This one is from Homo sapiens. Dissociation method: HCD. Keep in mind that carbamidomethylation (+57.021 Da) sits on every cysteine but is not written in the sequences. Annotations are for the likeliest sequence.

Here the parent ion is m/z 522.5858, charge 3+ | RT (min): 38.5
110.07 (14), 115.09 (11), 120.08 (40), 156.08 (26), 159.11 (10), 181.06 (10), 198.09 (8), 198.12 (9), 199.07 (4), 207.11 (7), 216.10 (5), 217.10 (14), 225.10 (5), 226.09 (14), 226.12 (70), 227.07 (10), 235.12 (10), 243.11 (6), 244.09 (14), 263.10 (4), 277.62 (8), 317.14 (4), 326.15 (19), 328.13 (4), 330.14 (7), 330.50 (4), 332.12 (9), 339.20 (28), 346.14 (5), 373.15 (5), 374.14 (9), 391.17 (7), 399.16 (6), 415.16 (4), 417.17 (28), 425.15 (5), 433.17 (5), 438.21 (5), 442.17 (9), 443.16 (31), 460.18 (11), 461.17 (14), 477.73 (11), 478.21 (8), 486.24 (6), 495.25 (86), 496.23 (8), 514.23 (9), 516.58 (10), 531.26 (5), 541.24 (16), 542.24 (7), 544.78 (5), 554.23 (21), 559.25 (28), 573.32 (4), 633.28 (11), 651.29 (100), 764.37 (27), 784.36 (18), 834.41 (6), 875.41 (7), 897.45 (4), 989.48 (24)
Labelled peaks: y1+ +H at 156.08 | y2+ +S at 243.11 | y3+ +S at 330.14 | y4+ +S at 417.17 | y5+ +H at 554.23 | y5++ at 277.62 | y6+ +P at 651.29 | y6++ at 326.15 | y7+ +L at 764.37 | y9+ +PQ at 989.48 | y9++ at 495.25 | y10++ +V at 544.78 | b2+ +QD at 244.09 | b3+ +F at 391.17 | y2-H2O+ at 225.10 | y4-H2O+ at 399.16 | y6-H2O+ at 633.28 | y6-H2O++ at 317.14 | y8-NH3+ at 875.41 | y8-NH3++ at 438.21 | y9-H2O++ at 486.24 | b2-H2O+ at 226.09 | b2-NH3+ at 227.07 | b3-H2O+ at 373.15 | b3-NH3+ at 374.14 | b4-H2O+ at 460.18 | b4-NH3+ at 461.17 | b5-H2O+ at 559.25 | b7-H2O+ at 784.36 | b8-H2O+ at 897.45 | a2+ at 216.10 | precursor-H2O+++ at 516.58 | internal-PQ-CO at 198.12 | internal-PQ at 226.12 | internal-PH at 235.12 | internal-DF at 263.10 | internal-PQL at 339.20 | internal-PQLPH at 573.32 | immonium H at 110.07 | immonium F at 120.08
Possible sequences:
1. QDFSVPQLPHSSSH 99%
Modifications: none | Precursor mass error: +5.5 ppm | Source protein: Melanocyte protein PMEL (PMEL, P40967) | Residues: 623-636